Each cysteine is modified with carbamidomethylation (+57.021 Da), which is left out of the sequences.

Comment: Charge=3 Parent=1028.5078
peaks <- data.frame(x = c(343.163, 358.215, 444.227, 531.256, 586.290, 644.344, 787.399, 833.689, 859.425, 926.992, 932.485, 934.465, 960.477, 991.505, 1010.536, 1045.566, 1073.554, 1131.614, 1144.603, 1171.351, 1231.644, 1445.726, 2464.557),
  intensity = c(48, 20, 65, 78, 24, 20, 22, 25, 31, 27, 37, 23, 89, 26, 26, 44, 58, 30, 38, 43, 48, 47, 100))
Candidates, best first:
1) TTSGTPFLFPTTGTGAWESALTNTLSPGDR: 90%
Chemical formula: C136H207N35O47; Calculated monoisotopic mass: 3082.4884 Da; Precursor error: +4.3 ppm; Share of listed intensity explained: 56%; Cleavages seen: 8 of 29; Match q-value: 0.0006; Observed mass: 3082.502 Da; Order not fixed by the main ion series: T1-E18, N23-T24, P27-R30
Marked peaks: 343.163 internal SGTP | 358.215 internal PFL | 444.227 y4 | 531.256 y5 | 644.344 y6 | 787.399 b8-H2O | 859.425 y8 | 934.465 b9-H2O | 960.477 y9 | 1073.554 y10 | 1144.603 y11 | 1231.644 y12

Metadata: The sample originates from Arabidopsis thaliana. Experimental condition: material: rosette leaf, StrepTactin affinity eluate. The protein sample was treated with trypsin for digestion. The instrument was Q Exactive.